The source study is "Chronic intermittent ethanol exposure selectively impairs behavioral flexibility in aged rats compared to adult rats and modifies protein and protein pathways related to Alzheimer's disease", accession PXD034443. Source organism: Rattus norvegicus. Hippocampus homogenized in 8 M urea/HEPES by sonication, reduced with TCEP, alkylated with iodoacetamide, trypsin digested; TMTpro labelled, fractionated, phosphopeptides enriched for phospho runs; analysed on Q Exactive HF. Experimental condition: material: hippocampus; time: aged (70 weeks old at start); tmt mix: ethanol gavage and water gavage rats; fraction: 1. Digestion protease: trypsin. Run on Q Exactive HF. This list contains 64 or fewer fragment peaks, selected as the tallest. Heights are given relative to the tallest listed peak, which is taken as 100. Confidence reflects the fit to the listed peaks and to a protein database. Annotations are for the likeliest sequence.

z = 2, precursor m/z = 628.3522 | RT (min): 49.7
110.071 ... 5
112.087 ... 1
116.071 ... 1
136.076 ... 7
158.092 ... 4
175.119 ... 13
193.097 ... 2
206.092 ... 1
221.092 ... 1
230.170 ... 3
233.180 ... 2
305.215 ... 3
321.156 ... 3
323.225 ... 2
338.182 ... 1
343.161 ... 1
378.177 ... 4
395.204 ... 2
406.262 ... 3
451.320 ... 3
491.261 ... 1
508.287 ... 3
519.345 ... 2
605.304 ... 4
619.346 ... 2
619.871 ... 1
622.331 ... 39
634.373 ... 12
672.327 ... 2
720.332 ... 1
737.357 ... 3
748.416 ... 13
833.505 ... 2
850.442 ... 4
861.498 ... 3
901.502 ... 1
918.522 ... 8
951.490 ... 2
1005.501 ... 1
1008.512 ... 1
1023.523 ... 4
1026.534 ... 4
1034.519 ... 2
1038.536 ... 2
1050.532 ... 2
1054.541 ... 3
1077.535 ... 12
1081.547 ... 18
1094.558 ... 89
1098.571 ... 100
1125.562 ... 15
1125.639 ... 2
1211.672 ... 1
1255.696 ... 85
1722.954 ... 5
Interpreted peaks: 175.119: y(1), 338.182: y(2), 395.204: y(3), 508.287: y(4), 622.331: y(5), 737.357: y(6), 850.442: y(7), 406.262: b(1), 519.345: b(2), 634.373: b(3), 748.416: b(4), 861.498: b(5), 918.522: b(6), 158.092: y(1)-NH3, 321.156: y(2)-NH3, 378.177: y(3)-NH3, 491.261: y(4)-NH3, 605.304: y(5)-NH3, 720.332: y(6)-NH3, 901.502: b(6)-NH3, 833.505: a(5), 619.346: precursor-H2O^2, 1255.696: precursor, 343.161: internal-LDN, 112.087: imm. R-NH3, 136.076: imm. Y, 305.215: whole tag
Sequence: (tmtpro)-TLDNLGYR 99%
Precursor error: +0.4 ppm; Intensity explained: 44%; Bonds covered: 7 of 7; From protein: Gamma-adducin (Add3, Q62847); Position in protein: 377-384